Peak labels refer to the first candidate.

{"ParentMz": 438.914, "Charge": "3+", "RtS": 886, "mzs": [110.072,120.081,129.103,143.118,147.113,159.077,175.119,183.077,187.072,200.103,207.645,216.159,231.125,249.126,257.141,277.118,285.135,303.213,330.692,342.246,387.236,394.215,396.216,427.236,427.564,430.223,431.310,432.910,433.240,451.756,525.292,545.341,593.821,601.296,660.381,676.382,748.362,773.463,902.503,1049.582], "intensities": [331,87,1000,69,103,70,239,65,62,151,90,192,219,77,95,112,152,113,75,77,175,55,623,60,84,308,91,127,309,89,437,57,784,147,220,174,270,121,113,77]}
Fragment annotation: y1 (175.119); y2 (303.213); y3 (431.310); y3^2 (216.159); y6 (660.381); y6^2 (330.692); y7 (773.463); y7^2 (387.236); y8 (902.503); y8^2 (451.756); y9 (1049.582); y9^2 (525.292); y10^2 (593.821); y10^3 (396.216); y3-NH3^2 (207.645); p-H2O^3 (432.910); p-NH3^3 (433.240); int. HF-CO (257.141); int. FE (277.118); int. HF (285.135); imm H (110.072); imm F (120.081)
Possible sequences:
1) KHFELGGDKKR (confidence 99%)
PTMs: none; Monoisotopic mass: 1313.7204 Da; Intensity explained: 60%

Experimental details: The sample is from Homo sapiens. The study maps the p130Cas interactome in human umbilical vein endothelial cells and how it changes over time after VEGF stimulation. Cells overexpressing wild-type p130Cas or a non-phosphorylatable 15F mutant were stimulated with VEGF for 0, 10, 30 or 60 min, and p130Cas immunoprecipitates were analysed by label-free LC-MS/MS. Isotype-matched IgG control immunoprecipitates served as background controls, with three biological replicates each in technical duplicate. Fragmentation mode: HCD.